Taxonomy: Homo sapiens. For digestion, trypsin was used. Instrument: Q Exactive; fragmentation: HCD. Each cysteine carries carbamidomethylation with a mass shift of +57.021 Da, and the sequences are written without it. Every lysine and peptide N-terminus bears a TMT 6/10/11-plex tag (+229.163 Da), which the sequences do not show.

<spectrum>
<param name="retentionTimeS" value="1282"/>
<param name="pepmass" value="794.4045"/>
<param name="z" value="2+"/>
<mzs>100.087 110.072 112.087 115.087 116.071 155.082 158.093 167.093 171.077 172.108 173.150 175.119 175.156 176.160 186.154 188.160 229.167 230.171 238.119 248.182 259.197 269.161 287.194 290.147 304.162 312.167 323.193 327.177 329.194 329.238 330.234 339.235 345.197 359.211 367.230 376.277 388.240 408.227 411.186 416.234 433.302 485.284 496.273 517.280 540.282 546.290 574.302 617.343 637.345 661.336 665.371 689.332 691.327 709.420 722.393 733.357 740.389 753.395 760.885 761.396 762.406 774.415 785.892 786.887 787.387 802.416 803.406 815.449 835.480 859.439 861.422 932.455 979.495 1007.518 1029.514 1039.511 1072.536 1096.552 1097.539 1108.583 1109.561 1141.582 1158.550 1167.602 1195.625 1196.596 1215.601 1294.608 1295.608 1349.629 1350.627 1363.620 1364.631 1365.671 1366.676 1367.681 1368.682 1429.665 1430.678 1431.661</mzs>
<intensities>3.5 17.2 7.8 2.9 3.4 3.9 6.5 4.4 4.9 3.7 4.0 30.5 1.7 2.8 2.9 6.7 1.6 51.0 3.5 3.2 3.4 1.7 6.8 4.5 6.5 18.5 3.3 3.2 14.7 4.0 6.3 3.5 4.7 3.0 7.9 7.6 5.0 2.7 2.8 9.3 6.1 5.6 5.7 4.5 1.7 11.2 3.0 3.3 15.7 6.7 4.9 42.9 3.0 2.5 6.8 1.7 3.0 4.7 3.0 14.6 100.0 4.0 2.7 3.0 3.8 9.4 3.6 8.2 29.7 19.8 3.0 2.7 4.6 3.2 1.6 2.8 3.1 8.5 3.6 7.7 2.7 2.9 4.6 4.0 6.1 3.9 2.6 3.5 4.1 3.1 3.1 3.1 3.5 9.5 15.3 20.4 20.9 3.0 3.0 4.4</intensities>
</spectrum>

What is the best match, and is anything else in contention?
GETGDLGPM(+15.99)GVPGR (near certain, 99%)

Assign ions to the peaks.
imm. R-17: 112.087
y1-17: 158.093
y1: 175.119
intact tag: 230.171
a1: 259.197
b1: 287.194
y3-17: 312.167
y3: 329.194
a2: 388.240
b2: 416.234
y5: 485.284
b3: 517.280
b4: 574.302
a5: 661.336
y7-64: 665.371
b5: 689.332
y8-64: 722.393
parent-64^2: 762.406
parent-17^2: 785.892
b6: 802.416
y9-64: 835.480
b7: 859.439
b10-64: 1096.552
y12-64: 1108.583
b11-64: 1195.625

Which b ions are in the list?
b1, b2, b3, b4, b5, b6 and b7.

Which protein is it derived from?
Collagen alpha-3(VI) chain (COL6A3, P12111), residues 2171 to 2184.

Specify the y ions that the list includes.
y1, y3 and y5.